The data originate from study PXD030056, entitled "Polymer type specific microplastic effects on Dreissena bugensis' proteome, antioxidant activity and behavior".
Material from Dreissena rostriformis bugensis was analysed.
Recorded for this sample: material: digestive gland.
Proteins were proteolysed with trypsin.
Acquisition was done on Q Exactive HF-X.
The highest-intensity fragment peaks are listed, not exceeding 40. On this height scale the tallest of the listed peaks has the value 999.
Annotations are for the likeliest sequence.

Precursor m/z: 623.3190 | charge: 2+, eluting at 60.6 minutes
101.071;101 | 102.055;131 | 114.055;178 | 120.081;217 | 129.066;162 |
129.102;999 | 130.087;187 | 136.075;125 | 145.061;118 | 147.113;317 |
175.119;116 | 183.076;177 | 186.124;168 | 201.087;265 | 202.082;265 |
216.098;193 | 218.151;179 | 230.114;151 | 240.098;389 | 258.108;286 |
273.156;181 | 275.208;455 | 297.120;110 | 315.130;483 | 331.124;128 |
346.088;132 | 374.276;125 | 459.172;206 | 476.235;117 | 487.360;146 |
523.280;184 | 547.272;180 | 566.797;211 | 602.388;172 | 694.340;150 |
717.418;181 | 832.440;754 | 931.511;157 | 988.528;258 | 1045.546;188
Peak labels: 147.113 (y1 +K) | 275.208 (y2 +K) | 374.276 (y3 +V) | 487.360 (y4 +L) | 602.388 (y5 +D) | 717.418 (y6 +D) | 832.440 (y7 +D) | 931.511 (y8 +V) | 988.528 (y9 +G) | 1045.546 (y10 +G) | 523.280 (y10 2+) | 566.797 (y11 2+ +S) | 114.055 (b1 +[Acetyl]-A) | 201.087 (b2 +S) | 258.108 (b3 +G) | 315.130 (b4 +G) | 129.102 (y1-H2O) | 130.087 (y1-NH3) | 183.076 (b2-H2O) | 240.098 (b3-H2O) | 297.120 (b4-H2O) | 230.114 (a3) | 145.061 (internal SG) | 202.082 (internal SGG) | 346.088 (internal DDD) | 459.172 (internal DDDL)
Proposed sequence: [Acetyl]-ASGGVDDDLVKK (near certain, 99%)
Modifications: acetylation on the N-terminus; Elemental formula: C52H88N14O21; Calculated mass: 1244.6248 Da; Precursor error: -1.1 ppm; Explained intensity: 77%; Cleavages seen: 11 of 11; Precursor neutral mass: 1244.623 Da